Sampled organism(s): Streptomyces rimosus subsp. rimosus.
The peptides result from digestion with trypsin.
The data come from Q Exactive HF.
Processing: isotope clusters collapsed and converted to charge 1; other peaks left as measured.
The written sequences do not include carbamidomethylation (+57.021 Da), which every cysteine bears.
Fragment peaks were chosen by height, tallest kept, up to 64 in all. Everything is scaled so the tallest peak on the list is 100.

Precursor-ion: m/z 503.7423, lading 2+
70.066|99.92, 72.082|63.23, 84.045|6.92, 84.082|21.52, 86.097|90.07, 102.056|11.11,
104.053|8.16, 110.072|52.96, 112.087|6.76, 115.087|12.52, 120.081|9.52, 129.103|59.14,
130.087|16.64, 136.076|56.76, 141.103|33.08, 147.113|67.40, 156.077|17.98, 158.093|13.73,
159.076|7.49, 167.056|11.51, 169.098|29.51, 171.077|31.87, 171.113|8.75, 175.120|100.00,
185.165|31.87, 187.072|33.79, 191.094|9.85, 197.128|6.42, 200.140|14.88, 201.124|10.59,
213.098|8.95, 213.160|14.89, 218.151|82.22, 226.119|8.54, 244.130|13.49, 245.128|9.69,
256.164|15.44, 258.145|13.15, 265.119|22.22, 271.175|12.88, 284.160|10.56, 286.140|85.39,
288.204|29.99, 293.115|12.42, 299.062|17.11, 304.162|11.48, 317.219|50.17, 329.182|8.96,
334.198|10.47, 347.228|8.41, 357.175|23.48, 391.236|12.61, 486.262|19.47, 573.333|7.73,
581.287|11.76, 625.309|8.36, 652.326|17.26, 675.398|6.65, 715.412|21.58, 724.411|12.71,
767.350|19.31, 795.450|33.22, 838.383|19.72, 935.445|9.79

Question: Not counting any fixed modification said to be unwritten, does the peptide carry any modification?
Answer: No reportable modification.

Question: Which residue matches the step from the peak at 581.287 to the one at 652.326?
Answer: The peaks are 71.039 apart, matching alanine (A) with residue mass 71.037.

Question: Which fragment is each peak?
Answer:
175.12	y1 +R
581.29	y5
652.33	y6 +A
767.35	y7 +D
838.38	y8 +A
935.45	y9 +P
169.10	b2 +AP
158.09	y1-NH3
141.10	a2
70.07	imm. P
104.05	imm. M
112.09	imm. R-NH3
120.08	imm. F

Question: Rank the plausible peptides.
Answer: APADAGAFMR
Confidence in the match: 0.99

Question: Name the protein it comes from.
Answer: Phthiocerol/phthiodiolone dimycocerosyl transferase (hpxO10, A0ABY3ZDU0), residues 741 to 750.

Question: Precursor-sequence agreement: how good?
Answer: Compared with the calculated m/z (503.7424), the error amounts to -0.2 ppm.

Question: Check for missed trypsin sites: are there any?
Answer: No missed sites.